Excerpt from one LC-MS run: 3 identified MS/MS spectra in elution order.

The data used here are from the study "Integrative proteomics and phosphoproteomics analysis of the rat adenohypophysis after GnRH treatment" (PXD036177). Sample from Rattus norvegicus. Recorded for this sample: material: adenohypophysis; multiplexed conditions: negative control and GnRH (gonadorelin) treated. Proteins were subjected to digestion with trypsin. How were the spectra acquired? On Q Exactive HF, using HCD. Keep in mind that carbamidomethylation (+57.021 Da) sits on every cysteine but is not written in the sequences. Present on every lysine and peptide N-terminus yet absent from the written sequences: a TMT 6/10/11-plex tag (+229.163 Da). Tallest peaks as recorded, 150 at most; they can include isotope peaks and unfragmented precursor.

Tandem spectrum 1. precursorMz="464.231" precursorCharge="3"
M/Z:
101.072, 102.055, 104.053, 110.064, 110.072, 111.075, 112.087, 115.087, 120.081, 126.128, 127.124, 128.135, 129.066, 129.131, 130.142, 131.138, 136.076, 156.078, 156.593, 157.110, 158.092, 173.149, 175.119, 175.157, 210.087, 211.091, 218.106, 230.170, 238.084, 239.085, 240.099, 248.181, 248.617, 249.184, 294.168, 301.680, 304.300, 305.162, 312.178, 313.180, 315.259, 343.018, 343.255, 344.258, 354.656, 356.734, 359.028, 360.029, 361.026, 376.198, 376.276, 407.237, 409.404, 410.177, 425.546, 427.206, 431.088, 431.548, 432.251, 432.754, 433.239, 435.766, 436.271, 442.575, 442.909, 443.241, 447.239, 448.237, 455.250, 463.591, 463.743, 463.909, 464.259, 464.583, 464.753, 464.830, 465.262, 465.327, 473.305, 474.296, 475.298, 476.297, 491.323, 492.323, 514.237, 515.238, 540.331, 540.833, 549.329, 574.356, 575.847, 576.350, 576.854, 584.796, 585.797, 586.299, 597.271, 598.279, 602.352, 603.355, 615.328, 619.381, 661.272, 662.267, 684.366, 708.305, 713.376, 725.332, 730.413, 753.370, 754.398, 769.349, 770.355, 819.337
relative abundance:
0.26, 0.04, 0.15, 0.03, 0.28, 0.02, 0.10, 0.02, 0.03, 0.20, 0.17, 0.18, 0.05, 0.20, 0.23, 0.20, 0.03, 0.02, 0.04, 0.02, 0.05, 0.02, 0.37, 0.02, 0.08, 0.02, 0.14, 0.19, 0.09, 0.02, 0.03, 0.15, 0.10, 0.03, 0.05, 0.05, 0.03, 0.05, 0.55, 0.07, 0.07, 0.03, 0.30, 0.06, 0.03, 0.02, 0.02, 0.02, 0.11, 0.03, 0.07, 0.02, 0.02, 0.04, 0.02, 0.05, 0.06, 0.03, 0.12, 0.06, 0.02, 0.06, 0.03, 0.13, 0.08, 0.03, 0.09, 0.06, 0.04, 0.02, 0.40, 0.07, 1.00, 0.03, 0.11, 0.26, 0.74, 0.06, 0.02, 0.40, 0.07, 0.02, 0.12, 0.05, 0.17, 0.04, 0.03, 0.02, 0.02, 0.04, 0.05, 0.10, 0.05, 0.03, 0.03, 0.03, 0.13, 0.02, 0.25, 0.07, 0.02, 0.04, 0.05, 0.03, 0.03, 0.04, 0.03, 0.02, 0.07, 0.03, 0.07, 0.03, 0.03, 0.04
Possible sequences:
1. IMQQM(+15.99)SDHR - 99%
Peak labels:
mz,ion
101.072,immonium Q
104.053,immonium M
110.072,immonium H
111.075,immonium H isotope
112.087,immonium R-NH3
126.128,tag reporter
127.124,tag reporter
128.135,tag reporter
129.131,tag reporter
130.142,tag reporter
131.138,tag reporter
156.593,y2++
157.110,y1-H2O
158.092,y1-NH3
175.119,y1
230.170,cleaved tag
248.617,y4-H2O++
294.168,y2-H2O
312.178,y2
313.180,y2 isotope
315.259,a1
343.255,b1
344.258,b1 isotope
410.177,y3-NH3
427.206,y3
474.296,b2
475.298,b2 isotope
476.297,b2 2nd isotope
514.237,y4
515.238,y4 isotope
574.356,a3
597.271,y5-CH4SO
598.279,y5-CH4SO isotope
602.352,b3
603.355,b3 isotope
661.272,y5
725.332,y6-CH4SO
730.413,b4

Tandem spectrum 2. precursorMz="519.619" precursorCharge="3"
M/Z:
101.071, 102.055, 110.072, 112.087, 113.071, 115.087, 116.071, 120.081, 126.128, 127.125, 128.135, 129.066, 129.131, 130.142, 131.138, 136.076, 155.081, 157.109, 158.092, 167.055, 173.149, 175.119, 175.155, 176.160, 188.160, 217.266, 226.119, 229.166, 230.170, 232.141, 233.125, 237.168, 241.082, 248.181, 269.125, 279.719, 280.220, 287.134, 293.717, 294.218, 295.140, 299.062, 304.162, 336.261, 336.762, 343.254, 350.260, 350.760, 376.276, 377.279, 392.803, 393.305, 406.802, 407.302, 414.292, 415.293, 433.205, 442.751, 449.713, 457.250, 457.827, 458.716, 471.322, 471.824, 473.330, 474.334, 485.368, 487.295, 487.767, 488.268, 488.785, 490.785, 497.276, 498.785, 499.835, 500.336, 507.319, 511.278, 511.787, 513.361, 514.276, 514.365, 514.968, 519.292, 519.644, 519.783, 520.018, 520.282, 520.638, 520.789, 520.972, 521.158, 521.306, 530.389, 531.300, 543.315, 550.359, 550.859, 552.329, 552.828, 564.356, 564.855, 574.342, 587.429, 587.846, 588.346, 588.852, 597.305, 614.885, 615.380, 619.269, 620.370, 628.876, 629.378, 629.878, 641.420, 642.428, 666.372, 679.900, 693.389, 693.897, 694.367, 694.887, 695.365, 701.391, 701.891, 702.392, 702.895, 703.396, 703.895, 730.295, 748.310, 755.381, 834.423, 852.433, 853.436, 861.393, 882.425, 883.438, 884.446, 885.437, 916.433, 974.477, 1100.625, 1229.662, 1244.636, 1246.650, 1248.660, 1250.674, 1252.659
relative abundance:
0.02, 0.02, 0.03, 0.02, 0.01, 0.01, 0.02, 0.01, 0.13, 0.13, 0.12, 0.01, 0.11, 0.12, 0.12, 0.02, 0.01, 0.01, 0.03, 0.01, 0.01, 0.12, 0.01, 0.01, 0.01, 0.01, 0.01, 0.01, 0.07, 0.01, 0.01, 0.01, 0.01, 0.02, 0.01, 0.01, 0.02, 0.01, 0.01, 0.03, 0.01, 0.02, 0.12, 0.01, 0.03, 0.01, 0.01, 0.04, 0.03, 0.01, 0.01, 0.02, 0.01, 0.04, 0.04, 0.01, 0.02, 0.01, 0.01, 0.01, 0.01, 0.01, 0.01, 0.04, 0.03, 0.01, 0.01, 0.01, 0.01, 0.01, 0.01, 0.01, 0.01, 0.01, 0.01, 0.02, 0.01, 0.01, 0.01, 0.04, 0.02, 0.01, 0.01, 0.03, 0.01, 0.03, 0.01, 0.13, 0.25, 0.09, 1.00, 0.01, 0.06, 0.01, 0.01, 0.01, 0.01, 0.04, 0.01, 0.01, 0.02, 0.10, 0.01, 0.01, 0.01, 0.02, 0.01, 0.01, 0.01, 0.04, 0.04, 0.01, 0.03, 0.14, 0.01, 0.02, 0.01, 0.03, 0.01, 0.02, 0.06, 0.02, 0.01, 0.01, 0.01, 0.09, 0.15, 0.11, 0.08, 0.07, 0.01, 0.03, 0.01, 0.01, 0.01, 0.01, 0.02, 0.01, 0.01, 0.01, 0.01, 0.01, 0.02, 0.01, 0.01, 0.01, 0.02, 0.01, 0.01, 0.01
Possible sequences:
1. IAVQPGTM(+15.99)GPQGR - 90%
Peak labels:
mz,ion
101.071,immonium Q
112.087,immonium R-NH3
126.128,tag reporter
127.125,tag reporter
128.135,tag reporter
129.131,tag reporter
130.142,tag reporter
131.138,tag reporter
157.109,y1-H2O
158.092,y1-NH3
175.119,y1
230.170,cleaved tag
232.141,y2
343.254,b1
414.292,b2
415.293,b2 isotope
449.713,y9-H2O++
457.250,y4
458.716,y9++
485.368,a3
513.361,b3
514.276,y5
514.365,b3 isotope
641.420,b4
642.428,b4 isotope
755.381,y8-CH4SO
852.433,y9-CH4SO
853.436,y9-CH4SO isotope
916.433,y9

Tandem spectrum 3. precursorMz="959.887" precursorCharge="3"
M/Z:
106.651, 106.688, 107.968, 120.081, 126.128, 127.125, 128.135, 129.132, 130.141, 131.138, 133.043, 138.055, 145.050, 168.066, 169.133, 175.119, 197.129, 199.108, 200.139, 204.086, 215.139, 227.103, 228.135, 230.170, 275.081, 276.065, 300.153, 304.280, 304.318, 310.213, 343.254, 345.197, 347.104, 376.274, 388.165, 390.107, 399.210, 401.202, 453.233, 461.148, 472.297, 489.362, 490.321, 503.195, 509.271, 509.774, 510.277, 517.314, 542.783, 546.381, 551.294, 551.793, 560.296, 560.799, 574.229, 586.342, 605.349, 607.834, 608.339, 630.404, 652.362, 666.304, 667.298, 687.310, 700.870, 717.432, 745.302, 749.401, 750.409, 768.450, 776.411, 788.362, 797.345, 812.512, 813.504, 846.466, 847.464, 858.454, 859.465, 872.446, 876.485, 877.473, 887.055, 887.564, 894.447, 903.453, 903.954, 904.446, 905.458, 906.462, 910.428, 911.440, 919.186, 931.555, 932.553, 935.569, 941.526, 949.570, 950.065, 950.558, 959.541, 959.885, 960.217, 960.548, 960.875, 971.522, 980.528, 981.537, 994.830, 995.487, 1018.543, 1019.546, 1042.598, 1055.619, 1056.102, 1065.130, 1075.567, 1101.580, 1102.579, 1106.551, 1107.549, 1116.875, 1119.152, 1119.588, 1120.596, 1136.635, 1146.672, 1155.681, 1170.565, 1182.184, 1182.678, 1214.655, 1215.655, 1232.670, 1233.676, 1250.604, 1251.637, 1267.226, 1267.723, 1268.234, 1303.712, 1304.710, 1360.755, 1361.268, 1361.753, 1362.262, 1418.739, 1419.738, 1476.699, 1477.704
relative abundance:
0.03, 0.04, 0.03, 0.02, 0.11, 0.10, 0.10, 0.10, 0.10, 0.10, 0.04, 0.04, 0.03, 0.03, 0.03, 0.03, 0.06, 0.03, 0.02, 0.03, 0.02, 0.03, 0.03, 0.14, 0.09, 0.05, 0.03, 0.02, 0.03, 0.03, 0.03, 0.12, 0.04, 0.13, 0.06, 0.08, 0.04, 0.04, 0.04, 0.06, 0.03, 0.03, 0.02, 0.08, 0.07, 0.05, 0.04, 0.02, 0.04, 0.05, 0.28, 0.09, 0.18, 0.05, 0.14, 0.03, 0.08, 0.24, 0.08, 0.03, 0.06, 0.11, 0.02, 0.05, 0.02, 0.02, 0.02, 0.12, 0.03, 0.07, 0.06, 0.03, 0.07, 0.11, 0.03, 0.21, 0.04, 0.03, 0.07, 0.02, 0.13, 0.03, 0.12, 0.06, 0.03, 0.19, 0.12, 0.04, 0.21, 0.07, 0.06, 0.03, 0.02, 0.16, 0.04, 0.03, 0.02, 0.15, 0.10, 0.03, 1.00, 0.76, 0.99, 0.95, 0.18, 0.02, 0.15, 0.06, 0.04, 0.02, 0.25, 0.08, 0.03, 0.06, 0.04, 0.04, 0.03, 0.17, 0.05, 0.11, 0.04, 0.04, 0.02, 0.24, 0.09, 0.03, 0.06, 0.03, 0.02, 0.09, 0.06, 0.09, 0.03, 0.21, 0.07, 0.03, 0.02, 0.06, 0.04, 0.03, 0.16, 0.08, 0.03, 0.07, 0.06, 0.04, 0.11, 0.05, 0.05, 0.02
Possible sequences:
1. DPSLTEVLLTELKPDTQYK - 85%
Peak labels:
mz,ion
126.128,tag reporter
127.125,tag reporter
128.135,tag reporter
129.132,tag reporter
130.141,tag reporter
131.138,tag reporter
230.170,cleaved tag
345.197,b1
376.274,y1
717.432,y8-NH3++
768.450,y4
872.446,b6
949.570,b13++
950.065,b13++ isotope
959.885,precursor+++
960.217,precursor+++ isotope
960.548,precursor+++ 2nd isotope
960.875,precursor+++ 3rd isotope
971.522,b7
980.528,y6
981.537,y6 isotope
1055.619,b15++
1267.226,y18++
1267.723,y18++ isotope
1268.234,y18++ 2nd isotope